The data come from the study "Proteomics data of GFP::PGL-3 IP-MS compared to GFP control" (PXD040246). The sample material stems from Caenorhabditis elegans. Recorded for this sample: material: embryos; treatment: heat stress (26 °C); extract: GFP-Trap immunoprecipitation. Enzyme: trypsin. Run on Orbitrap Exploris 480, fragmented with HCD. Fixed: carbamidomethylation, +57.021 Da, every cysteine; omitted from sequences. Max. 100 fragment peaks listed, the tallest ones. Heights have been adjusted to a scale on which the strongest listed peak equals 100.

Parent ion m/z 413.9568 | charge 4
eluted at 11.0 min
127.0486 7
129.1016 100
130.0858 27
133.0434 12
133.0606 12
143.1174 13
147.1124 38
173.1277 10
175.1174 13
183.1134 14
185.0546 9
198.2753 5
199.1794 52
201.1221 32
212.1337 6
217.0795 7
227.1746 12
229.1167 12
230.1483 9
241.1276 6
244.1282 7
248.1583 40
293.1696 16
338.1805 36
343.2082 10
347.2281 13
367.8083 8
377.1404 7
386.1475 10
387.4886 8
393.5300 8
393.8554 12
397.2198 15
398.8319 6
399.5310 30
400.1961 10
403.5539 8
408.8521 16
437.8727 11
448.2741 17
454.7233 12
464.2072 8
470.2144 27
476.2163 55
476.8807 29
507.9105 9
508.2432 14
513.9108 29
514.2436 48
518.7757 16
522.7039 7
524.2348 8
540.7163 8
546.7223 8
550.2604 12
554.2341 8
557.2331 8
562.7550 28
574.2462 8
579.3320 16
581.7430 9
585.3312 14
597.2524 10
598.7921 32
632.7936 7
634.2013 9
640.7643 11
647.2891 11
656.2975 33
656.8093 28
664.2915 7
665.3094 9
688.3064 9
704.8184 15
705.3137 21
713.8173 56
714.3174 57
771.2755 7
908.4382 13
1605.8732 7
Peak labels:
mz,ion
129.1016,y1-H2O
130.0858,y1-NH3
133.0434,immonium C(cam)
147.1124,y1
199.1794,a2
227.1746,b2
230.1483,y2-H2O
248.1583,y2
293.1696,y5(2+)
338.1805,int HTV
347.2281,y3
397.2198,y7(2+)
399.5310,y10(3+)
437.8727,y11(3+)
448.2741,y4
454.7233,y8(2+)
476.2163,y12(3+)
513.9108,y13(3+)
514.2436,y13(3+) 13C
518.7757,y9(2+)
585.3312,y5
598.7921,y10(2+)
647.2891,y11-H2O(2+)
656.2975,y11(2+)
704.8184,y12-H2O(2+)
705.3137,y12-NH3(2+)
713.8173,y12(2+)
714.3174,y12(2+) 13C
908.4382,y8
Peptide: ILDDCKDHAHTVTK (0.99)
Chemical formula: C69H113N21O24S | Theoretical neutral mass: 1651.7988 Da | Precursor mass error: -0.4 ppm | Backbone bonds with an ion: 12 of 13 | From protein: SWI/SNF-related matrix-associated actin-dependent regulator of chromatin subfamily A containing DEAD/H box 1 homolog (smrd-1, G5EDG2) | Protein positions: 360-373 | Residues the ladder does not order: H8-A9